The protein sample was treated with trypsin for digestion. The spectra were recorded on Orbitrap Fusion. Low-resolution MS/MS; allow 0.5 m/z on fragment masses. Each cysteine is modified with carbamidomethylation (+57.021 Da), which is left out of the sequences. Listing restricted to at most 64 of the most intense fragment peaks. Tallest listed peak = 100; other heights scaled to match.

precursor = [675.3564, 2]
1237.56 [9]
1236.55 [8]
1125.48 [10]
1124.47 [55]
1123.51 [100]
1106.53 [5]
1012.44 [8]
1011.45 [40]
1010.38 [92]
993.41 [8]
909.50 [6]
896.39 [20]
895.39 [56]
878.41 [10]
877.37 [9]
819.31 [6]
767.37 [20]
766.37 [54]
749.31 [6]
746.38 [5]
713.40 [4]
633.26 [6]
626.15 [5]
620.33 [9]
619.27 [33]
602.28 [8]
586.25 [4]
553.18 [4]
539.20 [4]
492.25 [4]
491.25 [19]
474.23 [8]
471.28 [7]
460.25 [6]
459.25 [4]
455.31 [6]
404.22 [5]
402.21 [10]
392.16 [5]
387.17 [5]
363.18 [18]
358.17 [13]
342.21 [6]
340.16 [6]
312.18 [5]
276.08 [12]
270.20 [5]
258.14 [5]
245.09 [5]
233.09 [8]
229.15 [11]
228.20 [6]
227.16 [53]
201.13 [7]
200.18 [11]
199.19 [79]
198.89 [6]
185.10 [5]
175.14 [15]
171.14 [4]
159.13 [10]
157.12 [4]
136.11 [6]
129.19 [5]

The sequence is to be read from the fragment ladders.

Precursor m/z 675.3564 at 2+ works out to 1348.698 Da neutral mass.

y ladder, starting at 19.018 for water plus a proton, read from the C-terminus:
y1 175.14: +156.12 = R
y2 276.08: +100.94 = T
y3 363.18: +87.10 = S
y4 491.25: +128.07 = K/Q
y5 619.27: +128.02 = K/Q
y6 766.37: +147.10 = F
y7 895.39: +129.02 = E
y8 1010.38: +114.99 = D
y9 1123.51: +113.13 = L/I
y10 1236.55: +113.04 = L/I
MH+ - last y ion: 113.16 = L/I

The b ions, taken from the N-terminus, build up from a proton (1.007):
b2 227.16: +226.15 = a gap that could be E + P, or L/I + L/I
b3 340.16: +113.00 = L/I
b4 455.31: +115.15 = D

Peptide: LLLDEFQQSTR | calculated mass: 1348.699 Da. The steps do not tell L from I or K from Q, so the letters chosen there are not shown by the ladders.

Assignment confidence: 99%
Assignments:
y1-H2O	157.12
y1	175.14
a2	199.19
b2	227.16
y2-H2O	258.14
y2	276.08
a3	312.18
b3	340.16
y3	363.18
b4	455.31
y4-NH3	474.23
y4	491.25
y4 isotope	492.25
y5-NH3	602.28
y5	619.27
y5 isotope	620.33
b6-H2O	713.40
y6-NH3	749.31
y6	766.37
y6 isotope	767.37
y7-H2O	877.37
y7-NH3	878.41
y7	895.39
y7 isotope	896.39
y8-NH3	993.41
y8	1010.38
y8 isotope	1011.45
y9-NH3	1106.53
y9	1123.51
y9 isotope	1124.47
y10	1236.55